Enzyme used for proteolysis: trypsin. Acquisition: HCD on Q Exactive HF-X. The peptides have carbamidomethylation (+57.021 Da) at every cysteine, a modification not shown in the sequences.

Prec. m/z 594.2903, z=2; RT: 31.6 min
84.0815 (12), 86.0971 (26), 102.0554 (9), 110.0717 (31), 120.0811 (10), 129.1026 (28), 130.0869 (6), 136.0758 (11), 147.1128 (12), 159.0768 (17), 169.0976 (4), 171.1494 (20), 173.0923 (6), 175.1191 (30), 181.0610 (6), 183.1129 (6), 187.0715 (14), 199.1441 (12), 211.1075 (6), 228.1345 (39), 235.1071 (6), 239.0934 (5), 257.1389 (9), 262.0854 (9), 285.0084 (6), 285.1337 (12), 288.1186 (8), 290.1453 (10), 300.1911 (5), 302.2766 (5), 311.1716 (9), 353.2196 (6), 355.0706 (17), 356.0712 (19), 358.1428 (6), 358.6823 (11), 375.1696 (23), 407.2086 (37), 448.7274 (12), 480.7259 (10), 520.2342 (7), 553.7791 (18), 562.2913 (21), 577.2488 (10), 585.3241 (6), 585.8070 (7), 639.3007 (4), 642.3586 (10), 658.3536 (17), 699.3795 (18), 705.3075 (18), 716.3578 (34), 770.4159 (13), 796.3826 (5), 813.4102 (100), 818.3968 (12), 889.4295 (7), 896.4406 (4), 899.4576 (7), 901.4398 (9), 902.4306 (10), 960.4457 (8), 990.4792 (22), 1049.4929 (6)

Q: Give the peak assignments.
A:
175.1191 → y_1
290.1453 → y_2
520.2342 → y_4
716.3578 → y_6
358.6823 → y_6++
813.4102 → y_7
407.2086 → y_7++
960.4457 → y_8
480.7259 → y_8++
228.1345 → b_2
375.1696 → b_3
796.3826 → y_7-NH3
448.7274 → y_8-CH4SO++
211.1075 → b_2-NH3
311.1716 → b_3-CH4SO
358.1428 → b_3-NH3
562.2913 → precursor-CH4SO++
639.3007 → PPVTED internal
86.0971 → L/I immonium
102.0554 → E immonium

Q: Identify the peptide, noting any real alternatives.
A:
1. LNM[Oxidation]PPVTEDR (confident)
Further peaks fit a co-eluting peptide: VVTAIQCAGNR/2 at m/z 594.81, with b_2 199.1441, b_3 300.1911, y_5 577.2488, y_6 705.3075, y_7 818.3968, y_8 889.4295, y_9 990.4792